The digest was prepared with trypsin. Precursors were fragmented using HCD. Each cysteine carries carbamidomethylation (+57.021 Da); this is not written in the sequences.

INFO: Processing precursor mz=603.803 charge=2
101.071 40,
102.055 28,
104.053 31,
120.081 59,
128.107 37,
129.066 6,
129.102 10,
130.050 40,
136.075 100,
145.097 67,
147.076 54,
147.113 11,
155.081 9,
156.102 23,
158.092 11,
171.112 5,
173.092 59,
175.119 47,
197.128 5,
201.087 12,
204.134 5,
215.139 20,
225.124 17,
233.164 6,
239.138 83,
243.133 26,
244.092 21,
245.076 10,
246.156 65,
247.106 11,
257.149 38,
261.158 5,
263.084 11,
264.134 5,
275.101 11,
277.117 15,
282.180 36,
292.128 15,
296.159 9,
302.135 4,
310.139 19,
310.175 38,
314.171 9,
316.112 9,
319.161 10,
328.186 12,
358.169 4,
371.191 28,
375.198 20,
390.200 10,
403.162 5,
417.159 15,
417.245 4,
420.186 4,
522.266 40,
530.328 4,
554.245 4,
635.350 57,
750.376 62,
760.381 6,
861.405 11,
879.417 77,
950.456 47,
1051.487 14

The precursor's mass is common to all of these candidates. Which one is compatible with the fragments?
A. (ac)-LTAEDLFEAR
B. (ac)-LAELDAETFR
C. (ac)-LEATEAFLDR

Selected: A, (ac)-LTAEDLFEAR. b and y ions matched to peaks: 11 for A, 3 for B and 4 for C.

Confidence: high, 99%
Ion assignments: imm(E) 102.055, imm(F) 120.081, a_1 128.107, TA-CO internal 145.097, TA-H2O internal 155.081, b_1 156.102, y_1-NH3 158.092, TA internal 173.092, y_1 175.119, AE internal 201.087, LF-CO internal 233.164, b_2-H2O 239.138, ED internal 245.076, y_2 246.156, b_2 257.149, LF internal 261.158, FE internal 277.117, TAE internal 302.135, b_3-H2O 310.175, AED internal 316.112, b_3 328.186, y_3-NH3 358.169, y_3 375.198, LFE internal 390.200, TAED internal 417.159, y_4 522.266, b_5-H2O 554.245, y_5 635.350, y_6 750.376, y_7-H2O 861.405, y_7 879.417, y_8 950.456